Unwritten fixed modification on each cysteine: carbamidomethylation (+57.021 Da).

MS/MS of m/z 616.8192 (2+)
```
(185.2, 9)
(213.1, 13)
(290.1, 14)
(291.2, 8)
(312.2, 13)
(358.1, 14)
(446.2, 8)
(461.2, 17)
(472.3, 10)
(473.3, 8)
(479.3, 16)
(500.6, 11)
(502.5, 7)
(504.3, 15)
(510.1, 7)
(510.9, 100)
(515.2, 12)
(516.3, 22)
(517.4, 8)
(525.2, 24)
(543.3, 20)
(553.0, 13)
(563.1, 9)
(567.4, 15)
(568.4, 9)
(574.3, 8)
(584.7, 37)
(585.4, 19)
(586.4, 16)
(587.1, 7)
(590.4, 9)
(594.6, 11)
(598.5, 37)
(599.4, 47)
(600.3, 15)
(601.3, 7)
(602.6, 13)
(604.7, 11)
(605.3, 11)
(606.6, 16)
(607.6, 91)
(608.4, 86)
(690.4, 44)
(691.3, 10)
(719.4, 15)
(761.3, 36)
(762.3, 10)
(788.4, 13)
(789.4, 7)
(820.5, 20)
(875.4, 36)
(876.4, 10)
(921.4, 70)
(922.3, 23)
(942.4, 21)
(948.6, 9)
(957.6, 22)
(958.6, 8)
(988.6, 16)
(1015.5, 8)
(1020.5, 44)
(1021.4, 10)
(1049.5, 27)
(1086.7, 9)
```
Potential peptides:
1. VLVCAADNVGSK: near certain, 99%
Formula: C51H89N15O18S
Mass error: +0.6 ppm
Bonds covered: 7 of 11
Residues whose order the peaks leave open: A6-D7, N8-V9, G10-K12
Peak identities: a(2) at 185.2; b(2) at 213.1; y(3) at 291.2; b(3) at 312.2; y(9)²⁺ at 461.2; b(4) at 472.3; y(5) at 504.3; y(10)²⁺ at 510.9; a(5) at 515.2; b(5)-H2O at 525.2; b(5) at 543.3; y(11)²⁺ at 567.4; precursor-H2O²⁺ at 607.6; y(7) at 690.4; y(7) 13C at 691.3; y(8) at 761.3; y(8) 13C at 762.3; y(9) at 921.4; y(9) 13C at 922.3; b(9) at 942.4; y(10) at 1020.5; y(10) 13C at 1021.4

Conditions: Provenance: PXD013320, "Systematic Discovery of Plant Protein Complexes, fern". Sample origin: Ceratopteris richardii. The sample: run type: fraction series; material: frond extract; extract: native extract, size exclusion chromatography. The peptides result from digestion with trypsin. Instrument: Orbitrap Fusion. Fragment tolerance: 0.5 m/z.